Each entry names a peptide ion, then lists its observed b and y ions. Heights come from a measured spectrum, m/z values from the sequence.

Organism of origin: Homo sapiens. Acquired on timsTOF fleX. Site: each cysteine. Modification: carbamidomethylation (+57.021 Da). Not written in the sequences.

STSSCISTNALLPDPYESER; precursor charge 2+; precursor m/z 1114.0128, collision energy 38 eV
(992.432 1000) y8
(1235.594 874) b12
(1122.510 632) b11
(780.352 437) y6
(1105.516 310) y9

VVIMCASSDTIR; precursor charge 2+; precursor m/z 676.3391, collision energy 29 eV
(443.269 1000) b4
(1040.450 892) y9
(909.409 878) y8
(591.310 838) y5
(749.379 602) y7
(761.368 588) b7
(504.278 459) y4
(674.336 399) b6
(1153.534 399) y10
(312.228 385) b3
(678.342 385) y6
(603.299 203) b5
(199.144 155) b2

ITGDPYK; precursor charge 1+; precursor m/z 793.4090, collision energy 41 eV
(407.229 1000) y3
(484.240 766) b5
(680.325 532) y6
(579.277 506) y5
(647.304 493) b6

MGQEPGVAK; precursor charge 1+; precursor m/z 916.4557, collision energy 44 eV
(471.293 1000) y5
(600.335 744) y6
(543.223 732) b5
(699.313 561) b7
(770.350 402) b8

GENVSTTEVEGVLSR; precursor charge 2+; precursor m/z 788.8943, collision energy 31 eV
(660.367 1000) y6
(400.183 898) b4
(487.215 864) b5
(262.151 852) y2
(1090.574 852) y10
(375.235 841) y3
(1046.464 727) b10
(917.421 670) b9
(531.325 659) y5
(888.479 625) y8
(759.436 568) y7
(818.353 557) b8
(1177.606 511) y11
(989.526 489) y9
(689.310 352) b7
(588.262 330) b6

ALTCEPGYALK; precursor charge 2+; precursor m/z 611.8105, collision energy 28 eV
(648.372 1000) y6
(331.234 500) y3
(729.324 437) b7
(892.387 437) b8
(575.249 430) b5
(1038.492 423) y9
(286.176 408) b3
(937.445 408) y8
(777.414 232) y7